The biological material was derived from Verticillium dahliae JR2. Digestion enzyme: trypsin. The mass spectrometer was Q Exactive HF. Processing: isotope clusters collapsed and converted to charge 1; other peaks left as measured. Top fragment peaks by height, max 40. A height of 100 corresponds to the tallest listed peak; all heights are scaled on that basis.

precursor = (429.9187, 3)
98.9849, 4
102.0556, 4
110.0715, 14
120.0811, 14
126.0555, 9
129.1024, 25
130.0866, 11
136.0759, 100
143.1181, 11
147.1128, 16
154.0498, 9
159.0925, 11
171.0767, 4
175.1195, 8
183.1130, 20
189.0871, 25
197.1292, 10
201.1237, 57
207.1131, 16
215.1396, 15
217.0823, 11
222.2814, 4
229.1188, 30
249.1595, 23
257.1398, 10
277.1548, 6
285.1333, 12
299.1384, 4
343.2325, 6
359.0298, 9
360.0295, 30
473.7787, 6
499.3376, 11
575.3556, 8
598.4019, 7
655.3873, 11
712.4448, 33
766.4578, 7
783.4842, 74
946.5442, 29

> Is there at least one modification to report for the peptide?
No, there is none to report.

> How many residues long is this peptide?
The peptide has 11 residues.

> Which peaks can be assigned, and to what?
147.1128 (y1 +K); 343.2325 (y3 +PV); 499.3376 (y4 +R); 598.4019 (y5 +V); 712.4448 (y6 +N); 783.4842 (y7 +A); 946.5442 (y8 +Y); 473.7787 (y8^2); 229.1188 (b2 +LD); 129.1024 (y1-H2O); 130.0866 (y1-NH3); 766.4578 (y7-NH3); 201.1237 (a2); 197.1292 (PV internal); 249.1595 (LY-CO internal); 277.1548 (LY internal); 136.0759 (Imm-Y)

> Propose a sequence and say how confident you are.
LDLYANVRPVK
P(correct): 0.99
Alternative assignments: none in contention

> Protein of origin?
homoisocitrate dehydrogenase (BJF96_g1131, A0A2J8D203), residues 99 to 109.

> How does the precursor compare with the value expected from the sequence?
A theoretical m/z of 429.9188 puts the error at -0.3 ppm.